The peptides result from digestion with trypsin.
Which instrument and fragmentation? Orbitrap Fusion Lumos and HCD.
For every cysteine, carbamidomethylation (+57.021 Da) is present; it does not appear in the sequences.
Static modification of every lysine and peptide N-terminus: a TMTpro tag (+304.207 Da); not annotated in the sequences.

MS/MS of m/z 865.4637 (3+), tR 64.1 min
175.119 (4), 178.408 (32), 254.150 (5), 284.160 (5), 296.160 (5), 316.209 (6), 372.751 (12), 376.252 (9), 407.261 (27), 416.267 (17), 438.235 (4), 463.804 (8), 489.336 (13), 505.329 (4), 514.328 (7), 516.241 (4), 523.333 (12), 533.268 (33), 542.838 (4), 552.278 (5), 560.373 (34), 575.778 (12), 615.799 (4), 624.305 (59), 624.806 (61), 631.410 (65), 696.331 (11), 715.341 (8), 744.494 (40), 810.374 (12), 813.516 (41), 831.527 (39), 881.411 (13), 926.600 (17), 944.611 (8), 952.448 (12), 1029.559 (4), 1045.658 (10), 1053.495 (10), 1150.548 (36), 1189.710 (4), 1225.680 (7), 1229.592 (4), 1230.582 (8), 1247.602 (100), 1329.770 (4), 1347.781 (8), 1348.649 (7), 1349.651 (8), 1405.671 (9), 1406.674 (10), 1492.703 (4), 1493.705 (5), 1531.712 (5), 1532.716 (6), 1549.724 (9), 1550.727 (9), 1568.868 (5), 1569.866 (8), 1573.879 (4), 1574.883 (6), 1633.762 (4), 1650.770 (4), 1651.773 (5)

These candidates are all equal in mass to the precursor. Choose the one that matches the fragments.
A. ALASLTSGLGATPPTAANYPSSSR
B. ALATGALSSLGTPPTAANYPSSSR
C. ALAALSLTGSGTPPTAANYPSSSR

The peptide is ALAALSLTGSGTPPTAANYPSSSR (C). In terms of matched b and y ions, the counts are 16 for A, 18 for B and 26 for C.

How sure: 0.99
Peak labels: 175.119 is y1; 296.160 is internal TPP; 376.252 is b1; 438.235 is internal PPTAA; 489.336 is b2; 516.241 is y5-17; 533.268 is y5; 552.278 is internal PPTAAN; 560.373 is b3; 575.778 is y11^2; 624.305 is y12^2; 624.806 is y12^2 isotope; 631.410 is b4; 696.331 is y6; 744.494 is b5; 810.374 is y7; 813.516 is b6-18; 831.527 is b6; 881.411 is y8; 926.600 is b7-18; 944.611 is b7; 952.448 is y9; 1045.658 is b8; 1053.495 is y10; 1150.548 is y11; 1189.710 is b10; 1229.592 is y12-18; 1230.582 is y12-17; 1247.602 is y12; 1329.770 is b12-18; 1347.781 is b12; 1348.649 is y13; 1349.651 is y13 isotope; 1405.671 is y14; 1406.674 is y14 isotope; 1492.703 is y15; 1493.705 is y15 isotope; 1531.712 is y16-18; 1532.716 is y16-18 isotope; 1549.724 is y16; 1550.727 is y16 isotope; 1650.770 is y17; 1651.773 is y17 isotope